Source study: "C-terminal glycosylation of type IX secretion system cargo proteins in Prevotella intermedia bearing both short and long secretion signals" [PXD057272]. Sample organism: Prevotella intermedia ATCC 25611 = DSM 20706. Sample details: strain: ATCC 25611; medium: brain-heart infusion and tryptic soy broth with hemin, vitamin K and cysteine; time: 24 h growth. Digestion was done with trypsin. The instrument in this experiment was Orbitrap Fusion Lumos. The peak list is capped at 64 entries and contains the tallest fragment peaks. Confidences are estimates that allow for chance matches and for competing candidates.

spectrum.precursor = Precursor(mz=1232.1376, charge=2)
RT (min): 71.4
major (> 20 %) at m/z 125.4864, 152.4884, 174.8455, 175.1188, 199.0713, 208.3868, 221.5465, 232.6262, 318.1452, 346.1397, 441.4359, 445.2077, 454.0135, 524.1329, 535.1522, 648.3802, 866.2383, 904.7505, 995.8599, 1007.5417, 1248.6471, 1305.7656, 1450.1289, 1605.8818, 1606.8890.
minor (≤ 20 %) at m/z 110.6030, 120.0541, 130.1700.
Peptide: (+26)-DGFVIDGQPGFILAPFDQVFVR (confidence 40%)
Observed mass: 2462.261 Da
Fragment ions:
| m/z | ion |
|---|---|
| 346.1397 | b3 |
| 1606.8890 | y14 iso1 |
| 445.2077 | b4 |
| 1605.8818 | y14 |
| 318.1452 | a3 |
| 648.3802 | y5 |
| 199.0713 | b2 |
| 175.1188 | y1 |